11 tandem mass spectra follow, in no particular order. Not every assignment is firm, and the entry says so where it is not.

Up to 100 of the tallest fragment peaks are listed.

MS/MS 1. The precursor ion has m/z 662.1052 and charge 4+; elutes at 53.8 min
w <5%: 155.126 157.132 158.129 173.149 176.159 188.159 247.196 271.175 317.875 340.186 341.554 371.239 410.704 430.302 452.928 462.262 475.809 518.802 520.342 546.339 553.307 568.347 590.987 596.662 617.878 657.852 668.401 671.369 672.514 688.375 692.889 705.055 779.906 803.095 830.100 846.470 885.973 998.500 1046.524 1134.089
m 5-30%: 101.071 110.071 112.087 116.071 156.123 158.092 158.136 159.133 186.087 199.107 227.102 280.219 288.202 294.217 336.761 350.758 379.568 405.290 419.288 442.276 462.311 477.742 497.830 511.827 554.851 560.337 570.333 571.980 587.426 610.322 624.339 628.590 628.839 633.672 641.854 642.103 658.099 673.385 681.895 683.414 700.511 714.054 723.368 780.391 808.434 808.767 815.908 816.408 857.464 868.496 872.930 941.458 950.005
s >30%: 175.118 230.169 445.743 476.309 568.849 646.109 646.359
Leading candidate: [TMT6plex]-K[TMT6plex]IHNANPELTDGQIQAM[Oxidation]LR with a sodium ion in place of a proton (+21.982 Da); the site is not settled (prob. 0.90)
Taxon: Mus musculus
Ions assigned: [(101.071, "immonium Q"), (110.071, "immonium H"), (112.087, "immonium R-NH3"), (158.092, "y1-NH3"), (175.118, "y1"), (230.169, "cleaved tag"), (271.175, "y2-NH3"), (288.202, "y2"), (294.217, "b1++"), (317.875, "b4+++"), (341.554, "b5+++"), (350.758, "b2++"), (371.239, "y3-CH4SO"), (379.568, "b6+++"), (419.288, "b3++"), (442.276, "y4-CH4SO"), (462.262, "b8+++"), (476.309, "b4++"), (511.827, "b5++"), (560.337, "b6-NH3++"), (568.849, "b6++"), (570.333, "y5-CH4SO"), (571.980, "b11+++"), (587.426, "b1"), (590.987, "b12+++"), (633.672, "b13+++"), (646.109, "prec-CH4SO++++"), (646.359, "prec-CH4SO++++ M+1"), (657.852, "prec-NH3++++"), (658.099, "prec-NH3++++ M+1"), (671.369, "b14+++"), (672.514, "a2"), (683.414, "y6-CH4SO"), (692.889, "b8++"), (700.511, "b2"), (714.054, "b15+++"), (857.464, "b11++"), (868.496, "y8-CH4SO"), (885.973, "b12++"), (950.005, "b13++")]

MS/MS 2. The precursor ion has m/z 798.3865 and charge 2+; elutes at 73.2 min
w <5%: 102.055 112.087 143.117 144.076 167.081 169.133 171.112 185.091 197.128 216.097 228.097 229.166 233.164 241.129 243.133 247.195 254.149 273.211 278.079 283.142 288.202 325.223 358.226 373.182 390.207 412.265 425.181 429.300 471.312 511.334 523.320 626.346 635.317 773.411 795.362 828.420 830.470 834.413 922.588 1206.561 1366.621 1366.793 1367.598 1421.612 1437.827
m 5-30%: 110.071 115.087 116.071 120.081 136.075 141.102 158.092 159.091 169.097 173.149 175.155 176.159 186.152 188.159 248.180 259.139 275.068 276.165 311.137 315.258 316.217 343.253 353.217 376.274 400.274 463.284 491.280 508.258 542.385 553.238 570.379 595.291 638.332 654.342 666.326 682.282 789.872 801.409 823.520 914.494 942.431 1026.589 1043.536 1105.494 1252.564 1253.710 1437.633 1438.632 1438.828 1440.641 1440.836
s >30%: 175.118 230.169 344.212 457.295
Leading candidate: [TMT6plex]-NFYFLEM[Dioxidation]NTR (prob. 0.90)
Molecular formula: C69[13C]4H107N16[15N]O21S
Share of listed intensity explained: 46%
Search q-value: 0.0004
Taxon: Mus musculus
Ions assigned: [(102.055, "immonium E"), (112.087, "immonium R-NH3"), (120.081, "immonium F"), (136.075, "immonium Y"), (158.092, "y1-NH3"), (175.118, "y1"), (230.169, "cleaved tag"), (259.139, "y2-NH3"), (276.165, "y2"), (316.217, "a1"), (344.212, "b1"), (373.182, "y3-NH3"), (390.207, "y3"), (463.284, "a2"), (491.280, "b2"), (553.238, "y4"), (626.346, "a3"), (654.342, "b3"), (682.282, "y5"), (773.411, "a4"), (789.872, "prec-NH3++"), (795.362, "y6"), (801.409, "b4"), (914.494, "b5"), (942.431, "y7"), (1043.536, "b6"), (1105.494, "y8"), (1206.561, "b7"), (1252.564, "y9")]

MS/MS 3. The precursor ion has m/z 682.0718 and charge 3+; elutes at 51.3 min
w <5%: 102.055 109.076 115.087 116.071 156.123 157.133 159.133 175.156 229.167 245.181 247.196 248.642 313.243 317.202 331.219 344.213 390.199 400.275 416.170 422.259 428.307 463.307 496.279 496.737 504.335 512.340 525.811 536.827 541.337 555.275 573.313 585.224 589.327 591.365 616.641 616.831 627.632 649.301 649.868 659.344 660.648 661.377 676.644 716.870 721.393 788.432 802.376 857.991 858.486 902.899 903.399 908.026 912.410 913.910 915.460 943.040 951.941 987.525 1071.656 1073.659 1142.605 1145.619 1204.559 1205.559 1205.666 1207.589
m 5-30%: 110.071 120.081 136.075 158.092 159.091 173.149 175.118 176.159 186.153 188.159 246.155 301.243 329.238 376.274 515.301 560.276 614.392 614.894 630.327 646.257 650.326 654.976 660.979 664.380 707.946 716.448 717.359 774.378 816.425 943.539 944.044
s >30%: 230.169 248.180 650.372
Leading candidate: [TMT6plex]-VADDSVPGK[TMT6plex]PGSVK[TMT6plex] as its M+1 isotope (prob. 0.99)
Molecular formula: C82[13C]12H158N19[15N]3O27
Share of listed intensity explained: 33%
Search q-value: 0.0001
Taxon: Mus musculus
Ions assigned: [(230.169, "cleaved tag"), (301.243, "a1"), (329.238, "b1"), (376.274, "y1"), (400.275, "b2"), (515.301, "b3"), (614.392, "y8++"), (614.894, "y8++ M+1"), (630.327, "b4"), (664.380, "b9++"), (716.448, "y5"), (717.359, "b5"), (788.432, "a6"), (816.425, "b6"), (857.991, "y13++"), (858.486, "y13++ M+1")]

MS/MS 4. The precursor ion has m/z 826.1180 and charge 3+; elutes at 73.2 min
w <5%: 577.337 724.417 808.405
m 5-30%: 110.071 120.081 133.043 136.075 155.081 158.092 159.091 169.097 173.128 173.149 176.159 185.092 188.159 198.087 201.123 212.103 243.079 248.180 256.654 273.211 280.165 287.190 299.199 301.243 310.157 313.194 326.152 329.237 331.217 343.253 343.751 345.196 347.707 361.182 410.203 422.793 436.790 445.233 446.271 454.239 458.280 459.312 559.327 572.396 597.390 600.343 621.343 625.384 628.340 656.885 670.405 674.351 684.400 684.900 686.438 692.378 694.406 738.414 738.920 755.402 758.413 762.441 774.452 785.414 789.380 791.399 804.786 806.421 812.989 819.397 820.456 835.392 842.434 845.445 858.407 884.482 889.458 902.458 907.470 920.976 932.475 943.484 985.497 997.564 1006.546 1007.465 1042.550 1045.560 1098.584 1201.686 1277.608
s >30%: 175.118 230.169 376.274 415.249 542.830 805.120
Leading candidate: [TMT6plex]-VK[TMT6plex]WPN[Deamidated]DIYYSDLM[Oxidation]K[TMT6plex] (prob. 0.65) or anything else (prob. 0.35)
Ions assigned: [(136.075, "immonium Y"), (159.091, "immonium W"), (230.169, "cleaved tag"), (301.243, "a1"), (329.237, "b1"), (343.751, "b2++"), (376.274, "y1"), (436.790, "b3++"), (459.312, "y2-CH4SO"), (542.830, "b5++"), (572.396, "y3-CH4SO"), (600.343, "b6++"), (656.885, "b7++"), (738.414, "b8++"), (738.920, "b8++ M+1"), (774.452, "y5-CH4SO"), (804.786, "prec-CH4SO+++"), (805.120, "prec-CH4SO+++ M+1"), (920.976, "b11++")]

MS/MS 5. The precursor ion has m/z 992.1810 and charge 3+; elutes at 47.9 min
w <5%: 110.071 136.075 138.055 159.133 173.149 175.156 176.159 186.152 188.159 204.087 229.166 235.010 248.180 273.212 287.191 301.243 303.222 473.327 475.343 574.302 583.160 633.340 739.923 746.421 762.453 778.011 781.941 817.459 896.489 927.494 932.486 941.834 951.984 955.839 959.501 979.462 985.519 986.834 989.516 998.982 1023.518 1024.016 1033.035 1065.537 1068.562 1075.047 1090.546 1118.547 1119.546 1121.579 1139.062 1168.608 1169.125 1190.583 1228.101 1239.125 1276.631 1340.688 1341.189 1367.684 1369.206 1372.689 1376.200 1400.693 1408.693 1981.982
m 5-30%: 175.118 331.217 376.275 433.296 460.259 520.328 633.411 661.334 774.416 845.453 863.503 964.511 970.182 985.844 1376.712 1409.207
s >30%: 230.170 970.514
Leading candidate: [TMT6plex]-TENSLASGEASAM[Oxidation]K[TMT6plex]EETELSGK[TMT6plex] as its M+2 isotope (prob. 0.99)
Molecular formula: C115[13C]12H213N28[15N]3O47S
Share of listed intensity explained: 64%
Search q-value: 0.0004
Taxon: Mus musculus
Ions assigned: [(230.170, "cleaved tag"), (303.222, "a1"), (331.217, "b1"), (376.275, "y1"), (433.296, "y2"), (460.259, "b2"), (520.328, "y3"), (574.302, "b3"), (633.340, "a4"), (633.411, "y4"), (661.334, "b4"), (739.923, "y9++"), (746.421, "a5"), (762.453, "y5"), (774.416, "b5"), (817.459, "a6"), (845.453, "b6"), (863.503, "y6"), (932.486, "b7"), (970.182, "prec-CH4SO+++"), (970.514, "prec-CH4SO+++ M+1"), (985.519, "prec-H2O+++"), (985.844, "prec-NH3+++"), (989.516, "b8"), (1118.547, "b9"), (1119.546, "b9 M+1"), (1121.579, "y8")]

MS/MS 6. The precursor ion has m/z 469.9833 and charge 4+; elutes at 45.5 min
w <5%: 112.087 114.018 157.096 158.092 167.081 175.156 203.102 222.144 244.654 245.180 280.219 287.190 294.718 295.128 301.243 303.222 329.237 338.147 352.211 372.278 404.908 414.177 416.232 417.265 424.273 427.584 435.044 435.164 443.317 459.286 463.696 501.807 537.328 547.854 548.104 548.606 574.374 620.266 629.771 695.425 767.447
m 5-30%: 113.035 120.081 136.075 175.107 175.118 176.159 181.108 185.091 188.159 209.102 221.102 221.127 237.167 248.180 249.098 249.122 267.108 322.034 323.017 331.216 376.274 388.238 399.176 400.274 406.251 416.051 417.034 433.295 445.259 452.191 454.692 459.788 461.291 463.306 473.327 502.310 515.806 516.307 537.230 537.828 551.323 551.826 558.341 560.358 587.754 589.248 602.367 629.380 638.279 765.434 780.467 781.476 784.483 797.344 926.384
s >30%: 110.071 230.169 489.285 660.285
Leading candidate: [TMT6plex]-TGTITTFEHAHNM[Dioxidation]R (prob. 0.90)
Molecular formula: C76[13C]4H126N23[15N]O26S
Share of listed intensity explained: 56%
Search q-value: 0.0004
Taxon: Mus musculus
Ions assigned: [(110.071, "immonium H"), (112.087, "immonium R-NH3"), (120.081, "immonium F"), (158.092, "y1-NH3"), (175.107, "int TT-CO"), (175.118, "y1"), (181.108, "int HA-CO"), (185.091, "int TT-H2O"), (203.102, "int TT"), (209.102, "int HA"), (221.127, "int TF-CO"), (230.169, "cleaved tag"), (249.098, "int EH-H2O"), (249.122, "int TF"), (267.108, "int EH"), (295.128, "y4++"), (303.222, "a1"), (331.216, "b1"), (338.147, "y2"), (388.238, "b2"), (399.176, "y6++"), (414.177, "int FEH"), (435.164, "y3-NH3"), (452.191, "y3"), (454.692, "y7-H2O++"), (461.291, "a3"), (463.696, "y7++"), (489.285, "b3"), (537.230, "y8++"), (574.374, "a4"), (587.754, "y9++"), (589.248, "y4"), (602.367, "b4"), (638.279, "y10++"), (660.285, "y5"), (797.344, "y6"), (926.384, "y7")]

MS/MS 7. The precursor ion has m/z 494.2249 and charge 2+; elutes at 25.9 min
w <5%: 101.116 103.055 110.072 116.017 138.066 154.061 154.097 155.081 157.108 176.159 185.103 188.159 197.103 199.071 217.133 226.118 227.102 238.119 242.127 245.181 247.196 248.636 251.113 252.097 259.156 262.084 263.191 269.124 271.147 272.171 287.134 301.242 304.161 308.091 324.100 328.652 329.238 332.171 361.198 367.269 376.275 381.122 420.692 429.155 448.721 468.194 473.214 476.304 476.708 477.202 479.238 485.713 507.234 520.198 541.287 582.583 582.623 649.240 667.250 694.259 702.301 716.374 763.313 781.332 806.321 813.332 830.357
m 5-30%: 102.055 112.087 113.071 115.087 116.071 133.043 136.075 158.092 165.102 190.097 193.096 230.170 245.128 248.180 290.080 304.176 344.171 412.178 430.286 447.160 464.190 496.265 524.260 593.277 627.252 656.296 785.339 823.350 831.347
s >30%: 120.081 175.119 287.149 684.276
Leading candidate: FRGYC[Carbamidomethyl]ER (prob. 0.99)
Molecular formula: C42H62N14O12S
Share of listed intensity explained: 62%
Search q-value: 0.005
Ions assigned: [(102.055, "immonium E"), (112.087, "immonium R-NH3"), (120.081, "immonium F"), (133.043, "immonium C(cam)"), (136.075, "immonium Y"), (157.108, "y1-H2O"), (158.092, "y1-NH3"), (175.119, "y1"), (262.084, "int C[Carbamidomethyl]E-CO"), (287.134, "y2-NH3"), (287.149, "b2-NH3"), (290.080, "int C[Carbamidomethyl]E"), (304.161, "y2"), (304.176, "b2"), (324.100, "int YC[Carbamidomethyl]"), (344.171, "b3-NH3"), (361.198, "b3"), (381.122, "int GYC[Carbamidomethyl]"), (412.178, "y6-NH3++"), (420.692, "y6++"), (464.190, "y3"), (485.713, "prec-NH3++"), (496.265, "a4"), (507.234, "b4-NH3"), (524.260, "b4"), (627.252, "y4"), (667.250, "y5-NH3"), (684.276, "y5"), (785.339, "a6"), (813.332, "b6"), (823.350, "y6-NH3")]

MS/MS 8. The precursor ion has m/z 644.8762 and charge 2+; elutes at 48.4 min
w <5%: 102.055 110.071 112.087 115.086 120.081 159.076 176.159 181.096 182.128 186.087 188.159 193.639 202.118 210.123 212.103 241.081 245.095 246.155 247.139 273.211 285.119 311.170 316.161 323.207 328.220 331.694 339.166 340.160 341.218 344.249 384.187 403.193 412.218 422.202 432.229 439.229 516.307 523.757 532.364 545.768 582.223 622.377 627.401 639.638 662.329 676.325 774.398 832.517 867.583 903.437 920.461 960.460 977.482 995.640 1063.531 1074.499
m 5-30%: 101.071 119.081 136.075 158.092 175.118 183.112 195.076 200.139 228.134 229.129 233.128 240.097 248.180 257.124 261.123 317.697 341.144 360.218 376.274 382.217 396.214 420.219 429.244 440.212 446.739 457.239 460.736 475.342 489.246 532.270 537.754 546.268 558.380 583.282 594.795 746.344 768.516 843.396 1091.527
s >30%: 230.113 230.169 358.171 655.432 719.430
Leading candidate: TQQVIPM[Oxidation]VK[TMT6plex] (prob. 0.99)
Molecular formula: C54[13C]4H102N13[15N]O16S
Share of listed intensity explained: 47%
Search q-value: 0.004
Taxon: Mus musculus
Ions assigned: [(101.071, "immonium Q"), (202.118, "a2"), (212.103, "b2-H2O"), (230.113, "b2"), (230.169, "cleaved tag"), (328.220, "y4-CH4SO++"), (340.160, "b3-H2O"), (341.144, "b3-NH3"), (341.218, "int QVI"), (358.171, "b3"), (360.218, "y4++"), (376.274, "y1"), (429.244, "a4"), (439.229, "b4-H2O"), (440.212, "b4-NH3"), (457.239, "b4"), (475.342, "y2"), (558.380, "y3-CH4SO"), (622.377, "y3"), (655.432, "y4-CH4SO"), (719.430, "y4"), (768.516, "y5-CH4SO"), (832.517, "y5"), (867.583, "y6-CH4SO"), (995.640, "y7-CH4SO")]

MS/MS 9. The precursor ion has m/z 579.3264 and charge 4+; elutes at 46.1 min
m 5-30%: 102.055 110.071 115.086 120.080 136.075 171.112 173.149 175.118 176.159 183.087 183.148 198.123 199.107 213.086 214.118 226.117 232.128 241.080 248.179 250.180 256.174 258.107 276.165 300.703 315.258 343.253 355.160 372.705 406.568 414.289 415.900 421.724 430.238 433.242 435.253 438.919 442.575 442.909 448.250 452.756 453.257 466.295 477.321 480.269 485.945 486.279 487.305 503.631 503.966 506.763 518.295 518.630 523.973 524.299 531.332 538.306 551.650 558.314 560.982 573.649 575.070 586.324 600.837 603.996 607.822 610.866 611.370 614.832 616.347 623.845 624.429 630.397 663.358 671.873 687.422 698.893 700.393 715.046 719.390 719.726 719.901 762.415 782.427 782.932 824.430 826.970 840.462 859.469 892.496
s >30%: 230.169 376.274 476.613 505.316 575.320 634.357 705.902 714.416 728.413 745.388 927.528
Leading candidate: [TMT6plex]-LREFEGR[Methyl]GGPLPQEEK[TMT6plex] (prob. 0.75) or anything else (prob. 0.25)
Ions assigned: [(102.055, "immonium E"), (120.080, "immonium F"), (198.123, "int PQ-CO"), (226.117, "int PQ"), (230.169, "cleaved tag"), (250.180, "b2++"), (258.107, "int QE"), (315.258, "a1"), (343.253, "b1"), (355.160, "int PQE"), (372.705, "y4-H2O++"), (376.274, "y1"), (415.900, "b9+++"), (421.724, "y5-NH3++"), (430.238, "y5++"), (448.250, "b10+++"), (452.756, "b5++"), (485.945, "b11+++"), (486.279, "b11+++ M+1"), (487.305, "y2-H2O"), (505.316, "y2"), (518.295, "b12+++"), (518.630, "b12+++ M+1"), (560.982, "b13+++"), (575.070, "prec-NH3++++"), (575.320, "prec-NH3++++ M+1"), (586.324, "b8-NH3++"), (603.996, "b14+++"), (611.370, "b3-NH3"), (614.832, "b9-NH3++"), (616.347, "y3-H2O"), (634.357, "y3"), (663.358, "b10-NH3++"), (671.873, "b10++"), (705.902, "y11++"), (719.901, "b11-NH3++"), (728.413, "b11++"), (745.388, "y4-NH3"), (762.415, "y4"), (859.469, "y5")]

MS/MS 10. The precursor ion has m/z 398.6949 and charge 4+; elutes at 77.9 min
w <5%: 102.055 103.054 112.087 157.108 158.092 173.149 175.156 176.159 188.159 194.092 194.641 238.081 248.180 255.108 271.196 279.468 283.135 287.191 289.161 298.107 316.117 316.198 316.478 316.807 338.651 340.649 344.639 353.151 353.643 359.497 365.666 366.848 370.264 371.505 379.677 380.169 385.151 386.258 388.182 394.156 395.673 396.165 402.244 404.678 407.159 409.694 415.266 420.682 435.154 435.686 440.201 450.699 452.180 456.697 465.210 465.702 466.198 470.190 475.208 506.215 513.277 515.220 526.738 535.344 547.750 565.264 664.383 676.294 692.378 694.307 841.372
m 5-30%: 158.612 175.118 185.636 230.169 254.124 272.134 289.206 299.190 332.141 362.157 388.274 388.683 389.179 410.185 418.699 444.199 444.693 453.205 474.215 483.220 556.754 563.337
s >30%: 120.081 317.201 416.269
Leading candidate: [TMT6plex]-SVFEIAM[Oxidation]ELNR with a calcium ion in place of two protons (+37.947 Da) (unlocalised) (prob. 0.90)
Taxon: Mus musculus
Ions assigned: [(102.055, "immonium E"), (112.087, "immonium R-NH3"), (120.081, "immonium F"), (157.108, "y1-H2O"), (158.092, "y1-NH3"), (175.118, "y1"), (230.169, "cleaved tag"), (272.134, "y2-NH3"), (289.161, "y2"), (289.206, "a1"), (317.201, "b1"), (362.157, "y6-CH4SO++"), (385.151, "y6-H2O++"), (388.274, "a2"), (394.156, "y6++"), (402.244, "y3"), (416.269, "b2"), (418.699, "y7-CH4SO++"), (450.699, "y7++"), (483.220, "y8-CH4SO++"), (506.215, "y8-H2O++"), (515.220, "y8++"), (535.344, "a3"), (563.337, "b3"), (664.383, "a4"), (692.378, "b4")]

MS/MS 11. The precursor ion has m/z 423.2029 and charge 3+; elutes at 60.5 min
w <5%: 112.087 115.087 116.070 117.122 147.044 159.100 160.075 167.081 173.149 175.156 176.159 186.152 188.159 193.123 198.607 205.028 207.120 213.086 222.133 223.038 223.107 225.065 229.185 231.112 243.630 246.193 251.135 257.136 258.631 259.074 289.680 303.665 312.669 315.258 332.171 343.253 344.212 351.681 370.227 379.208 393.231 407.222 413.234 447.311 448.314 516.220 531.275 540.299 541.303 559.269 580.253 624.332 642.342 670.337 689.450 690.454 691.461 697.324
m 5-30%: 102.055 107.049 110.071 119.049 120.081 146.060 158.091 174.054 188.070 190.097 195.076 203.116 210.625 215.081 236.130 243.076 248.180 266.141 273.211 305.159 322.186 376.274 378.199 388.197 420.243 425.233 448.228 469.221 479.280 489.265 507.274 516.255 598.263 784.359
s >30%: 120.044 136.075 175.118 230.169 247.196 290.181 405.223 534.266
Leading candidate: [TMT6plex]-W[Trp->Kynurenin]SYEM[Oxidation]FR (prob. 0.90)
Molecular formula: C55[13C]4H83N12[15N]O16S
Share of listed intensity explained: 46%
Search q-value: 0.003
Taxon: Mus musculus
Ions assigned: [(102.055, "immonium E"), (112.087, "immonium R-NH3"), (120.081, "immonium F"), (136.075, "immonium Y"), (158.091, "y1-NH3"), (175.118, "y1"), (230.169, "cleaved tag"), (305.159, "y2-NH3"), (322.186, "y2"), (405.223, "y3-CH4SO"), (420.243, "b1"), (469.221, "y3"), (479.280, "a2"), (489.265, "b2-H2O"), (507.274, "b2"), (534.266, "y4-CH4SO"), (580.253, "y4-H2O"), (598.263, "y4"), (642.342, "a3"), (670.337, "b3"), (697.324, "y5-CH4SO"), (784.359, "y6-CH4SO")]

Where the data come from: The sample originates from Mus musculus. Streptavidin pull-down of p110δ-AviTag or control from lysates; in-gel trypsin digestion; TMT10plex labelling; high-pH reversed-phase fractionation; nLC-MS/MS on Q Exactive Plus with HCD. Sample conditions: material: CD4+ T cell blasts; extract: streptavidin affinity purification; mixed: p110δ-AviTag vs control pull-down, unstimulated vs TCR-stimulated. Enzymatic digestion was performed using trypsin. Fragment spectra were generated by HCD and measured on Q Exactive Plus.